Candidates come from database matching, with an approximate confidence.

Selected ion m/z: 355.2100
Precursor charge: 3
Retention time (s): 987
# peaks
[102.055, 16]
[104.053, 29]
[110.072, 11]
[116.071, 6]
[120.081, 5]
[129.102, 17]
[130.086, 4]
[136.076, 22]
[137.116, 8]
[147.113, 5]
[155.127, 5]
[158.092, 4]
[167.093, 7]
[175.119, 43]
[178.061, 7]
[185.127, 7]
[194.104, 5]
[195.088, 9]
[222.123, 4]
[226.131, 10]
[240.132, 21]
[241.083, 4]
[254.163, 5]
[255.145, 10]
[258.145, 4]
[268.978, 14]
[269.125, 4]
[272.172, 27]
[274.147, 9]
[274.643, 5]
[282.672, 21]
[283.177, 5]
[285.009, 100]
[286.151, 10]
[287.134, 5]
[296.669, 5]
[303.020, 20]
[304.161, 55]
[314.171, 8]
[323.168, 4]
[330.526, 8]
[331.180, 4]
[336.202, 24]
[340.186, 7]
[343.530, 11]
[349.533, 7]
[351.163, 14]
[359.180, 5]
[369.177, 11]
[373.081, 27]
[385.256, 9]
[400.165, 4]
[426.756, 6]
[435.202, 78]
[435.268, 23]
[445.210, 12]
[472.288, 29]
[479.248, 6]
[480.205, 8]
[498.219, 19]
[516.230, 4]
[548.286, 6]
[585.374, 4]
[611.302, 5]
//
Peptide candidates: {"GHRQLSLPR": "near certain, 99%"}
Calculated mass: 1062.6047 Da
Mass error: +3.3 ppm
Organism: Homo sapiens
What each peak is: y1 = 175.119, y2 = 272.172, y3 = 385.256, y4 = 472.288, y5 = 585.374, y7^2 = 435.268, y8^3 = 336.202, b2 = 195.088, b4 = 479.248, b5^2 = 296.669, b6^2 = 340.186, y1-NH3 = 158.092, y2-H2O = 254.163, y2-NH3 = 255.145, y7-NH3^2 = 426.756, b6-H2O^2 = 331.180, a2 = 167.093, parent-NH3^3 = 349.533, imm(H) = 110.072

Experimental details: In terms of species, the sample is from Homo sapiens. Digestion protease: trypsin. Fragmentation type: HCD.